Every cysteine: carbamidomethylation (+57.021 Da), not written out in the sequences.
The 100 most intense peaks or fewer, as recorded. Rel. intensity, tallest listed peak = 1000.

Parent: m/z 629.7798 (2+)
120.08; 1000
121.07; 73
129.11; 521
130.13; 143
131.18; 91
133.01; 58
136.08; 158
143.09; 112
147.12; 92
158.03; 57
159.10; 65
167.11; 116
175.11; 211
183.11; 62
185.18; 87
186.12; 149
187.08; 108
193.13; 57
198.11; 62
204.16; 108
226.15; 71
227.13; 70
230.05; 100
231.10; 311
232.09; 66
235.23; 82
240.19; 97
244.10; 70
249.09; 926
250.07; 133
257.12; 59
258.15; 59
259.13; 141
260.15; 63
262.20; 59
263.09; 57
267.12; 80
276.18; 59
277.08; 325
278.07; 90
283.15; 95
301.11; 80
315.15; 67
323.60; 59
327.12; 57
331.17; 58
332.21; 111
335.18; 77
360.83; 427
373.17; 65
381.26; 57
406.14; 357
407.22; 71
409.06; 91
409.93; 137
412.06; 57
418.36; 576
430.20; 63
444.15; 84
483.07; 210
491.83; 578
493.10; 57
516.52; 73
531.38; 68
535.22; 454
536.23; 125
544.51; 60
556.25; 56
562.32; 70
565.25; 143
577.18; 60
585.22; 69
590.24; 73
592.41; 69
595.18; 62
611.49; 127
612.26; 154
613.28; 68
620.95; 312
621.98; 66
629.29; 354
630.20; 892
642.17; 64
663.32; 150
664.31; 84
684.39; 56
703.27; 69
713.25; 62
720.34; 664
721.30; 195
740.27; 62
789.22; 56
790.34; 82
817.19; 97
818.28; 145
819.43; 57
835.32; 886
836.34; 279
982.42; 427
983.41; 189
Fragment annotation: immonium F at 120.08, y1 at 175.11, a2 at 249.09, b2-H2O at 259.13, b2 at 277.08, y5++ at 332.21, y2 at 335.18, y6++ at 360.83, y3 at 406.14, y3 iso1 at 407.22, y7++ at 418.36, y8++ at 491.83, y4 at 535.22, y4 iso1 at 536.23, y9++ at 565.25, p-H2O++ at 620.95, y5 at 663.32, y5 iso1 at 664.31, y6-NH3 at 703.27, y6 at 720.34, y6 iso1 at 721.30, y7-NH3 at 818.28, y7-NH3 iso1 at 819.43, y7 at 835.32, y8 at 982.42, y8 iso1 at 983.41
Proposed peptides: {"EFFN(deam)GKEACR": 0.99}
Modifications: deamidation on N4 | Molecular formula: C54H79N15O18S | Calculated monoisotopic mass: 1257.5448 Da | Error: +0.2 ppm | Share of listed intensity explained: 52% | Neutral mass: 1257.545 Da | Order not fixed by the main ion series: none

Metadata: The biological material was derived from Plasmodium berghei anka. Recorded for this sample: strain: ANKA. Expect fragment mass errors of up to 0.5 m/z.